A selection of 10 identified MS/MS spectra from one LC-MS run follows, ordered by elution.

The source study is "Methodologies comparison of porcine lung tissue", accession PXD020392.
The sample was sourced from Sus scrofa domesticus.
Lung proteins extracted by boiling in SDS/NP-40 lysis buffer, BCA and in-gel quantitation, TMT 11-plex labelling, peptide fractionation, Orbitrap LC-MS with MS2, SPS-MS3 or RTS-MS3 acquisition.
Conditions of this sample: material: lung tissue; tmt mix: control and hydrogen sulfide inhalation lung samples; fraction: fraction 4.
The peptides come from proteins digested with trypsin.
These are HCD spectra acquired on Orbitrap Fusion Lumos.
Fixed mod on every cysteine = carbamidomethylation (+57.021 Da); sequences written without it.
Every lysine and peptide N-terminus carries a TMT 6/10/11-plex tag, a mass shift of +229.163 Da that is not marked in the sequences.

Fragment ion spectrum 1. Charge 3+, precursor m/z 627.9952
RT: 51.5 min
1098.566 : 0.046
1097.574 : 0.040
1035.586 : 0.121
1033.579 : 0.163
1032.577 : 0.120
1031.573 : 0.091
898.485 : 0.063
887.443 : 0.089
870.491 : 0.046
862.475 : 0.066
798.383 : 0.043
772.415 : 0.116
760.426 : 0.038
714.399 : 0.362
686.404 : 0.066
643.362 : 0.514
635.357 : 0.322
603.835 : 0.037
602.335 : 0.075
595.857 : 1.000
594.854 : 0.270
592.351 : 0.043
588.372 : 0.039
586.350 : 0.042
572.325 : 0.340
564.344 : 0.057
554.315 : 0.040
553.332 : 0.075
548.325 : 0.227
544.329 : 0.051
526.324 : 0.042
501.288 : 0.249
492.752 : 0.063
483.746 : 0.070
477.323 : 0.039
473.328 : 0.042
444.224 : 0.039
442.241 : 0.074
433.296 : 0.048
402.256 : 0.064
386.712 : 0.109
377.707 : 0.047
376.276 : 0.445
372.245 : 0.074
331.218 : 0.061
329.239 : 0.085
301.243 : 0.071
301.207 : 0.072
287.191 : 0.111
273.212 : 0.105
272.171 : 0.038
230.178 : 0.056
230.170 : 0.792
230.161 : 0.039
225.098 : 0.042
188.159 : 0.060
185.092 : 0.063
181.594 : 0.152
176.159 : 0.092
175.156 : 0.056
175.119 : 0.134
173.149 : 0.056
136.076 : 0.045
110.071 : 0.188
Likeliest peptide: AAEAAAPSPDHSGDK (99%)
Peak identities:
230.170,whole tag
643.362,b5
376.276,y1
714.399,b6
572.325,b4
635.357,y4
501.288,b3
548.325,y3
110.071,immonium H
772.415,y5
386.712,y5^2+
273.212,a1
887.443,y6
372.245,b2
301.207,b1
483.746,y7-H2O^2+
686.404,a6
492.752,y7^2+
185.092,int PS
898.485,b8
544.329,a4
377.707,y5-H2O^2+
870.491,a8
225.098,int HS
554.315,b4-H2O
444.224,y6^2+

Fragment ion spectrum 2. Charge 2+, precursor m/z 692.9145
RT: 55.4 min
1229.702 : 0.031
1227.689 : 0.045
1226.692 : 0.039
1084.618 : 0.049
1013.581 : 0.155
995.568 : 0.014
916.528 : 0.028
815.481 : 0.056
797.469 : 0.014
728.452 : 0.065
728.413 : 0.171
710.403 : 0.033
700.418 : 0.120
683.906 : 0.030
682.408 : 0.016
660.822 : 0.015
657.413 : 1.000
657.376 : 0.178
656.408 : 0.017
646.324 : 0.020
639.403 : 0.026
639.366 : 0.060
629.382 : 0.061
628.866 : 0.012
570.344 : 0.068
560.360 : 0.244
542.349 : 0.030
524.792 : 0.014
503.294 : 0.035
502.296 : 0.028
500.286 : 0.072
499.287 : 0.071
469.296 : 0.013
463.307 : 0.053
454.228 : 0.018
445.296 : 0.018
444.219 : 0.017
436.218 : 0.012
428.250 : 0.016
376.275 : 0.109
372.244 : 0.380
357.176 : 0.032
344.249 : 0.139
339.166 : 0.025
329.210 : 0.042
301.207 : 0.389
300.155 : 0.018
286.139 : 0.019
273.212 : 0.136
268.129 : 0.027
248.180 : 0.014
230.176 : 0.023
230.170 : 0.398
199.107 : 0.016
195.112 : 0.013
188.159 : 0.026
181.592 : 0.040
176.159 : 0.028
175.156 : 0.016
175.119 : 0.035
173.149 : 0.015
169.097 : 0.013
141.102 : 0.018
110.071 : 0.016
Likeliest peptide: AAPTSAPPSK (99%)
Peak identities:
657.413,y4
230.170,whole tag
301.207,b1
372.244,b2
560.360,y3
657.376,b5
728.413,b6
1013.581,y8
344.249,a2
273.212,a1
700.418,a6
376.275,y1
570.344,b4
728.452,y5
629.382,a5
639.366,b5-H2O
815.481,y6
463.307,y2
1084.618,y9
710.403,b6-H2O
357.176,int APTS
542.349,y3-H2O
683.906,precursor-H2O^2+
916.528,y7
268.129,int PTS-H2O
639.403,y4-H2O
286.139,int PTS
141.102,int AP-CO
454.228,int PTSAP
445.296,y2-H2O
199.107,int PT
995.568,y8-H2O
797.469,y6-H2O
169.097,int AP
195.112,int PP
469.296,b3

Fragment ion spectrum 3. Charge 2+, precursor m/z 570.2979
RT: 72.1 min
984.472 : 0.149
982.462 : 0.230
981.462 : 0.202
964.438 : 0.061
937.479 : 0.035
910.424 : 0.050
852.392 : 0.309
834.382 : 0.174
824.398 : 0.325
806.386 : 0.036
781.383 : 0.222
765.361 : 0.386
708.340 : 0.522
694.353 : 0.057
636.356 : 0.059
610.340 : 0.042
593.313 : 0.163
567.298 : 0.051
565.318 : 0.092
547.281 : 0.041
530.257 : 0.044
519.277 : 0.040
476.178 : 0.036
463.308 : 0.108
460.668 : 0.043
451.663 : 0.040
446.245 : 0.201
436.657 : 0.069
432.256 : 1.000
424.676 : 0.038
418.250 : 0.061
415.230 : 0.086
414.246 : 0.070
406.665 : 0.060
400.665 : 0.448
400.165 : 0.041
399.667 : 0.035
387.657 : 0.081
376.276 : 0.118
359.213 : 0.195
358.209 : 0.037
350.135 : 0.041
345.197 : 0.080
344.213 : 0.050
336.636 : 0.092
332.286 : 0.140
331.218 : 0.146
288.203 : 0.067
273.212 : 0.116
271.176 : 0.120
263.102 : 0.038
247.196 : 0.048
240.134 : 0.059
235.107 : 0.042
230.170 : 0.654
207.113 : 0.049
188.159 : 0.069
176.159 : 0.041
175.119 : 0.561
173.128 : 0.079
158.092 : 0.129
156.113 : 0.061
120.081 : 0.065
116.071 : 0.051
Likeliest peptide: ESFDGSIR (99%)
Peak identities:
432.256,y4
230.170,whole tag
175.119,y1
708.340,b4
765.361,b5
824.398,a6
852.392,b6
781.383,y7
446.245,b2
359.213,b1
834.382,b6-H2O
593.313,b3
331.218,a1
158.092,y1-NH3
271.176,y2-NH3
565.318,a3
415.230,y4-NH3
414.246,y4-H2O
288.203,y2
120.081,immonium F
418.250,a2
694.353,y6
207.113,int SF-CO
530.257,y5-NH3
235.107,int SF
350.135,int SFD
547.281,y5
263.102,int FD
358.209,y3-NH3

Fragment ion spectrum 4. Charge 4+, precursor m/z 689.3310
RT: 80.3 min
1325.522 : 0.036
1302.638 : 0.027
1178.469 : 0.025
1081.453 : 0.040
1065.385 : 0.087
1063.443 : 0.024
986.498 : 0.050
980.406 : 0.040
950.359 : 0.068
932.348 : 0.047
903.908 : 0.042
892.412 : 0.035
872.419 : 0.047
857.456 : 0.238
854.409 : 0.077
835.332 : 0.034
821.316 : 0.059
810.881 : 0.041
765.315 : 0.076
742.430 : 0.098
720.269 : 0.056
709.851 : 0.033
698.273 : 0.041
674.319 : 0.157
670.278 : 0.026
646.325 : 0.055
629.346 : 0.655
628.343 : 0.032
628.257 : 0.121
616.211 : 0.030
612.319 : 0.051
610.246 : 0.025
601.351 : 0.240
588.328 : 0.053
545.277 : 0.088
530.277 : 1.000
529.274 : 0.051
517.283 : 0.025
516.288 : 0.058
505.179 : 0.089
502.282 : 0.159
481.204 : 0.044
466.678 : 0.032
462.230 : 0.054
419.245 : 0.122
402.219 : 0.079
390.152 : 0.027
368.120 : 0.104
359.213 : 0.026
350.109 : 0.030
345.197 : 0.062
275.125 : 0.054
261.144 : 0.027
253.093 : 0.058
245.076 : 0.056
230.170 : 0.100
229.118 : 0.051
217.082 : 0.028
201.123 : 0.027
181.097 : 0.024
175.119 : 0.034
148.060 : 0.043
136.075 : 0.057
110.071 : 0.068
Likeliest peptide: EGEEPTVYSDEEEPKDESAR (90%)
Peak identities:
674.319,b4
230.170,whole tag
545.277,b3
854.409,b6-H2O
516.288,y7^2+
136.075,immonium Y
646.325,a4
462.230,y4
872.419,b6
810.881,y12^2+
892.412,y13^2+
175.119,y1
709.851,y10^2+
359.213,b1
517.283,a3

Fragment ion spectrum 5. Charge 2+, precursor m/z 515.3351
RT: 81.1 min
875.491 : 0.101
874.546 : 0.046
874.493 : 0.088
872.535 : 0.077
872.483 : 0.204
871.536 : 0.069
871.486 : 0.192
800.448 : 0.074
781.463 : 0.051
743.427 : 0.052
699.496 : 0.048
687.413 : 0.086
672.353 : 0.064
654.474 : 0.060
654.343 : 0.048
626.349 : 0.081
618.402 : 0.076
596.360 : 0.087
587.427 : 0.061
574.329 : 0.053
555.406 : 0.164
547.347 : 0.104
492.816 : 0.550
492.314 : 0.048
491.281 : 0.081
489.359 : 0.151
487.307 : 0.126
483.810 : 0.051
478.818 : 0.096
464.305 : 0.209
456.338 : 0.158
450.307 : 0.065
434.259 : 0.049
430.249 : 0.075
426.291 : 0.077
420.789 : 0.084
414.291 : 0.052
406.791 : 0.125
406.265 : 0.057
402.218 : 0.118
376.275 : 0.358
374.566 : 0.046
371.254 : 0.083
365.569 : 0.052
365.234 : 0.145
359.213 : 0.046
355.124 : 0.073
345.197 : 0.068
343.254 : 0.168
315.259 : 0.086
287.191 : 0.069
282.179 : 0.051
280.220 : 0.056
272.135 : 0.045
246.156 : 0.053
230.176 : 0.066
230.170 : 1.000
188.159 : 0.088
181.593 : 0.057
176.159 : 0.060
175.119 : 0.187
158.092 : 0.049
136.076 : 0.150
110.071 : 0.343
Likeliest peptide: LIVVSNR (90%)
Peak identities:
230.170,whole tag
175.119,y1
343.254,b1
555.406,b3
456.338,b2
315.259,a1
687.413,y6
654.474,b4
574.329,y5
158.092,y1-NH3
272.135,y2-NH3

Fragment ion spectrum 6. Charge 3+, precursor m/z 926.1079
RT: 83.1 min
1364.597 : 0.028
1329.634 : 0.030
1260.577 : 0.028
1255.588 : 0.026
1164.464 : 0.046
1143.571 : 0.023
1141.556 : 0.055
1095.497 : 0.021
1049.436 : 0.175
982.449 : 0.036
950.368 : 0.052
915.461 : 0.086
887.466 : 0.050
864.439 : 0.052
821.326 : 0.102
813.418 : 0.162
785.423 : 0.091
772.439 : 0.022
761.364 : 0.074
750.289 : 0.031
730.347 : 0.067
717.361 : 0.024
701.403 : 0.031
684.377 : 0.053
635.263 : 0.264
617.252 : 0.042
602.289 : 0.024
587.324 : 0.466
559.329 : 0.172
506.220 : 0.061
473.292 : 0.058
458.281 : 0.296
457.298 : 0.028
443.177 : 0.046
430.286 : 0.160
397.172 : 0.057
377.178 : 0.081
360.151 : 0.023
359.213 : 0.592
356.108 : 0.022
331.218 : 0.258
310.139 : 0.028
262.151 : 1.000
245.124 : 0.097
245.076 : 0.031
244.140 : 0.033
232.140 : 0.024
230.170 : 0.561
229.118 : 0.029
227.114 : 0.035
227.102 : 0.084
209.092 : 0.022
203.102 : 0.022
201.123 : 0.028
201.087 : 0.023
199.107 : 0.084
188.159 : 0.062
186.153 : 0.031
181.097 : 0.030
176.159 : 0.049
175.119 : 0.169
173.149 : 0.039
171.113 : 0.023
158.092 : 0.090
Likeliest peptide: EVEPEPTEDKDVEADEEDSR (99%)
Peak identities:
262.151,y2
359.213,b1
230.170,whole tag
587.324,b3
458.281,b2
635.263,y5
331.218,a1
1049.436,y9
559.329,a3
175.119,y1
813.418,b5
430.286,a2
821.326,y7
245.124,y2-NH3
785.423,a5
158.092,y1-NH3
915.461,int PTEDKD
199.107,int PT
227.102,int EP
377.178,y3
761.364,y11^2+
506.220,y4
473.292,int DK
684.377,b4
950.368,y8
864.439,b11^2+
443.177,int PTED
1164.464,y10
617.252,y5-H2O
982.449,y15^2+
244.140,y2-H2O
750.289,y6
701.403,int KDVE
245.076,int ED
181.097,int PT-H2O
229.118,int VE
201.123,int VE-CO
1255.588,b9
717.361,int EDKD
201.087,int EA
360.151,y3-NH3
171.113,int PT-CO
209.092,int EP-H2O
1095.497,y17^2+

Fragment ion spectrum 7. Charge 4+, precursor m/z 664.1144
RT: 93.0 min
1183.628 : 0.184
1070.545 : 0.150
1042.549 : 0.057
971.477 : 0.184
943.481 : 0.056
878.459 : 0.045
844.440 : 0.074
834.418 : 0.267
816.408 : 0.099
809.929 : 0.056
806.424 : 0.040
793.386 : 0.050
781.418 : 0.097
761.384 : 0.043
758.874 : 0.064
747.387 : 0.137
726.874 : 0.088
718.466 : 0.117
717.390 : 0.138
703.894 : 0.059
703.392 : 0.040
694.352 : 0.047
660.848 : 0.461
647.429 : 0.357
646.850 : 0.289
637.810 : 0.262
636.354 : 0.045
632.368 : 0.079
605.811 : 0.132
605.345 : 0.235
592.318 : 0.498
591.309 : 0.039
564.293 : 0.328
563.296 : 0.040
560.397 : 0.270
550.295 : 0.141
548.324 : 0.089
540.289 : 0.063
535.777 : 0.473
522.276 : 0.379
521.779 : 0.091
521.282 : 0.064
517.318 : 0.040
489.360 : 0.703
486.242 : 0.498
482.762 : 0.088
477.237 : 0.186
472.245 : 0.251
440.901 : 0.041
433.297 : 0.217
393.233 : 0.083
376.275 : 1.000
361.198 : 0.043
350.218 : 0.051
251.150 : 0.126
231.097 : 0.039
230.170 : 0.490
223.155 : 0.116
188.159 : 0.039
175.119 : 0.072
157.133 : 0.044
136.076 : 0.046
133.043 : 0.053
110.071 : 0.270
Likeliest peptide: YEPQSHVLHIQGSTEASAIK (99%)
Peak identities:
376.275,y1
489.360,y2
486.242,b6^2+
592.318,b8^2+
230.170,whole tag
535.777,b7^2+
660.848,b9^2+
522.276,b2
647.429,y4
560.397,y3
110.071,immonium H
834.418,b5
477.237,b6-H2O^2+
971.477,b6
1183.628,b8
1070.545,b7
717.390,b10^2+
747.387,b4
251.150,int LH
718.466,y5
223.155,int LH-CO
816.408,b5-H2O
781.418,b11^2+
393.233,b1
844.440,b13-H2O^2+
521.282,b11^3+
540.289,b12^3+
1042.549,a7
943.481,a6
809.929,b12^2+
350.218,int HVL
136.076,immonium Y
636.354,y16^3+
440.901,b9^3+
806.424,a5
231.097,int TE

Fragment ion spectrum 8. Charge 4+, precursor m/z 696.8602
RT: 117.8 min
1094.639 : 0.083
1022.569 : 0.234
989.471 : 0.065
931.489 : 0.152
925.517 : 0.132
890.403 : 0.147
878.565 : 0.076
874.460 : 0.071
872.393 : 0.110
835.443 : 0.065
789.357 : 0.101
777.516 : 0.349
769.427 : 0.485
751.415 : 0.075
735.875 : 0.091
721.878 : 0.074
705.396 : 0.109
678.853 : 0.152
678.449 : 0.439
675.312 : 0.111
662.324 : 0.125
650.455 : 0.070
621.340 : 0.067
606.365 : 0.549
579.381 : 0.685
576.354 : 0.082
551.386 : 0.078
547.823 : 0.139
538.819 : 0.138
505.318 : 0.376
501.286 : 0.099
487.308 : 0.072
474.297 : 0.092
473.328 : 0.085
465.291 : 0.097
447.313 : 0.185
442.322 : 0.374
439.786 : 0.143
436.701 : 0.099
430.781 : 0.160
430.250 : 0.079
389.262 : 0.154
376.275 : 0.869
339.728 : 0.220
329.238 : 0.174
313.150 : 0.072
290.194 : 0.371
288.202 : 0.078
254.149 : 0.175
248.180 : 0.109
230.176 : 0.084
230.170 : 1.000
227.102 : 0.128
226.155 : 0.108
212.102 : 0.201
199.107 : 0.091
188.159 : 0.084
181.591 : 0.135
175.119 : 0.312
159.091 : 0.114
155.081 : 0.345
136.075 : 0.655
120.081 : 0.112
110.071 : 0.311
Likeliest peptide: VIHVVTSEM(ox)DNYEPGVYTEK (99%)
Peak identities:
230.170,whole tag
376.275,y1
579.381,b3
136.075,immonium Y
606.365,y3
769.427,y4
678.449,b4
505.318,y2
442.322,b2
290.194,b3^2+
777.516,b5
155.081,int PG
110.071,immonium H
1022.569,y7
339.728,b4^2+
254.149,int PGV
329.238,b1
430.781,b6-H2O^2+
389.262,b5^2+
678.853,b10^2+
439.786,b6^2+
547.823,b8^2+
538.819,b8-H2O^2+
925.517,y6
227.102,int EP
474.297,b7-H2O^2+
735.875,b11^2+
199.107,int EP-CO
1094.639,b8
551.386,a3
878.565,b6
751.415,y4-H2O
487.308,y2-H2O
650.455,a4
621.340,b9^2+

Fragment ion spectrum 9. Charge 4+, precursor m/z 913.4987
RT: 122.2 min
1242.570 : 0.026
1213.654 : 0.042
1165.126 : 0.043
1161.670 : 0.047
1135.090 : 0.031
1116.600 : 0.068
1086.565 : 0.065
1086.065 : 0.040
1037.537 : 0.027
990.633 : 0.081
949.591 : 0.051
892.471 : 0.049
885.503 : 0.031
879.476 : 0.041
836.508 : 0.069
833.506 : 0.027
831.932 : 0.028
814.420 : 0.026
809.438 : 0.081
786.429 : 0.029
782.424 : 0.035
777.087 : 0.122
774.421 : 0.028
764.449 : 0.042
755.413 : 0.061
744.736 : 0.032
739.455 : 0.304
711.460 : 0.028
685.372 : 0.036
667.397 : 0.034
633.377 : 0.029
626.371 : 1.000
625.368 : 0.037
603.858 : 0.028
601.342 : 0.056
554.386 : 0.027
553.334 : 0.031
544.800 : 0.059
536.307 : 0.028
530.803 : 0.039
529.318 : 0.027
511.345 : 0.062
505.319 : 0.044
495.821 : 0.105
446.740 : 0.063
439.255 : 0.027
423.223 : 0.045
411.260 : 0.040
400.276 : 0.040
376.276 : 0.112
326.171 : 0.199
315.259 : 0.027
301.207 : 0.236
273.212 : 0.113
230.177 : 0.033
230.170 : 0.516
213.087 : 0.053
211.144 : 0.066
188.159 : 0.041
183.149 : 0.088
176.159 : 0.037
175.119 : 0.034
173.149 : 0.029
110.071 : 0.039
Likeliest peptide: APLDIPIPDPPPKDDEM(ox)ETDKQEK (99%)
Peak identities:
626.371,b4
230.170,whole tag
739.455,b5
301.207,b1
326.171,int PLD
273.212,a1
376.276,y1
495.821,y4^2+
183.149,int PL-CO
990.633,y4
836.508,b6
211.144,int PL
511.345,b3
213.087,int PD
949.591,b7
1161.670,b9
423.223,int PIPD
505.319,y2
764.449,int PPPKD
879.476,int PPPKDD
685.372,int PKDD
782.424,int PPKDD
667.397,int PPKD
553.334,y5^2+
633.377,y3
536.307,int PLDIP
711.460,a5
603.858,y6^2+
439.255,int PLDI

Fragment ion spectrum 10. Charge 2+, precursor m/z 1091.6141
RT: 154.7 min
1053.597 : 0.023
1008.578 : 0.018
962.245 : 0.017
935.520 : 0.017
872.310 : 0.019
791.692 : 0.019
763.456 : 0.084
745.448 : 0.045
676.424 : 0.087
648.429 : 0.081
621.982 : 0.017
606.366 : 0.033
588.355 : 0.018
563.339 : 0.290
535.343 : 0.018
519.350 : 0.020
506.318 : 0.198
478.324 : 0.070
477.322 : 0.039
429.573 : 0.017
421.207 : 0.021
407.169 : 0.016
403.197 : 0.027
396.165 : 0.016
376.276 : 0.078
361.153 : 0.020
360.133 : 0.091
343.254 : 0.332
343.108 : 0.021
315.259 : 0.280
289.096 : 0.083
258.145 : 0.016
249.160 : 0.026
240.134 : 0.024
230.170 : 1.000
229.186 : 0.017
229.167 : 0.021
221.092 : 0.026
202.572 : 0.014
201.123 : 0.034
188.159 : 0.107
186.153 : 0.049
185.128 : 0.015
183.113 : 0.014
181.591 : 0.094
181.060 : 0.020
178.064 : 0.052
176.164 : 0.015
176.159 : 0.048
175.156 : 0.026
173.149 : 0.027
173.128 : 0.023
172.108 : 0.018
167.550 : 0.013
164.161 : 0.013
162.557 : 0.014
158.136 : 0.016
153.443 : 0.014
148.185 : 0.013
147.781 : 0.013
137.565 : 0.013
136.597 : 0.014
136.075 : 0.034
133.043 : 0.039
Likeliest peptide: LYGISLCQAILDETK (99%)
Peak identities:
230.170,whole tag
343.254,b1
563.339,b3
315.259,a1
506.318,b2
360.133,int CQA
676.424,b4
763.456,b5
289.096,int CQ
648.429,a4
376.276,y1
478.324,a2
745.448,b5-H2O
133.043,immonium C(cam)
477.322,y2
136.075,immonium Y
201.123,int IS
606.366,y3
221.092,int YG
240.134,int GIS-H2O
173.128,int IS-CO
421.207,int YGIS
361.153,int SLC
535.343,a3
588.355,y3-H2O
258.145,int GIS
185.128,int AI
183.113,int IS-H2O